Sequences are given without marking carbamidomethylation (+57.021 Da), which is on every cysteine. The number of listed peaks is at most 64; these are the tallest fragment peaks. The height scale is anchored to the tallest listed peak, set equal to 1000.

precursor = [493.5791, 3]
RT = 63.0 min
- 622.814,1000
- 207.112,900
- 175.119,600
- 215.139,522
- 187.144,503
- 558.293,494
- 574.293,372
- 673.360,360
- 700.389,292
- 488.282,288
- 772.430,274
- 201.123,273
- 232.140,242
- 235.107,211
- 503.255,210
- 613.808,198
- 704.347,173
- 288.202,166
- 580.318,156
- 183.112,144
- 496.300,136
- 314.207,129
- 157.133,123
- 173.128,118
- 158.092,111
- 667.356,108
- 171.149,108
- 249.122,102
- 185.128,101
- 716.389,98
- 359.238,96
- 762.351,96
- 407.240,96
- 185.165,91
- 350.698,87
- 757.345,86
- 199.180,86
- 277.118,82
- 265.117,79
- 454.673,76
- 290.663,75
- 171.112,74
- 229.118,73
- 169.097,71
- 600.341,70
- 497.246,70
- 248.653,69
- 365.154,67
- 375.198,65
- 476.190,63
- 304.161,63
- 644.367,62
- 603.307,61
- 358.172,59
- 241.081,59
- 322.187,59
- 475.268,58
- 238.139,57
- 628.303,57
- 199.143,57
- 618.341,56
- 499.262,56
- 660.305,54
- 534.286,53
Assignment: AYEEGGRLDLAER
ID confidence: very high, 99%
Chemical formula: C62H99N19O23; Monoisotopic mass: 1477.7161 Da; Error: -0.4 ppm; Matched intensity: 40%; Bonds covered: 9 of 12; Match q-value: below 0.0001; From protein: GatB/YqeY domain protein (SPO1378, Q5LTN5); Taxon: Ruegeria pomeroyi; Precursor neutral mass: 1477.715 Da
Fragment matches:
- 622.814,1000 "y11 2+"
- 207.112,900 "a2"
- 175.119,600 "y1"
- 215.139,522 "n/a"
- 187.144,503 "n/a"
- 558.293,494 "y10 2+"
- 574.293,372 "n/a"
- 673.360,360 "n/a"
- 700.389,292 "n/a"
- 488.282,288 "y4"
- 772.430,274 "n/a"
- 201.123,273 "n/a"
- 232.140,242 "n/a"
- 235.107,211 "b2"
- 503.255,210 "n/a"
- 613.808,198 "y11-H2O 2+"
- 704.347,173 "y12 2+"
- 288.202,166 "n/a"
- 580.318,156 "n/a"
- 183.112,144 "n/a"
- 496.300,136 "n/a"
- 314.207,129 "n/a"
- 157.133,123 "n/a"
- 173.128,118 "n/a"
- 158.092,111 "y1-NH3"
- 667.356,108 "n/a"
- 171.149,108 "n/a"
- 249.122,102 "n/a"
- 185.128,101 "n/a"
- 716.389,98 "y6"
- 359.238,96 "n/a"
- 762.351,96 "n/a"
- 407.240,96 "n/a"
- 185.165,91 "n/a"
- 350.698,87 "n/a"
- 757.345,86 "n/a"
- 199.180,86 "n/a"
- 277.118,82 "n/a"
- 265.117,79 "n/a"
- 454.673,76 "n/a"
- 290.663,75 "n/a"
- 171.112,74 "n/a"
- 229.118,73 "n/a"
- 169.097,71 "n/a"
- 600.341,70 "n/a"
- 497.246,70 "n/a"
- 248.653,69 "n/a"
- 365.154,67 "n/a"
- 375.198,65 "y3"
- 476.190,63 "n/a"
- 304.161,63 "y2"
- 644.367,62 "n/a"
- 603.307,61 "y5"
- 358.172,59 "y3-NH3"
- 241.081,59 "n/a"
- 322.187,59 "n/a"
- 475.268,58 "n/a"
- 238.139,57 "n/a"
- 628.303,57 "n/a"
- 199.143,57 "n/a"
- 618.341,56 "n/a"
- 499.262,56 "n/a"
- 660.305,54 "n/a"
- 534.286,53 "n/a"
Likely also present: TLVVAGVDGR [z=2] - 215.14 (b2); 232.14 (y2); 314.21 (b3); 503.26 (y5); 574.29 (y6); 673.36 (y7); 772.43 (y8)

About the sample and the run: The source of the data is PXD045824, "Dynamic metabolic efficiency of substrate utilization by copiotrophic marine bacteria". The study's record names Alteromonas macleodii and Ruegeria pomeroyi DSS-3. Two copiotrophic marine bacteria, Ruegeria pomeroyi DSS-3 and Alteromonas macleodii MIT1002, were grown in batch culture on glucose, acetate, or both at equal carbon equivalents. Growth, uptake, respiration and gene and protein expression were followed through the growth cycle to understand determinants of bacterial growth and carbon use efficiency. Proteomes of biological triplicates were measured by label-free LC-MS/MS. The digest was prepared with trypsin. The spectra were recorded on Orbitrap Fusion.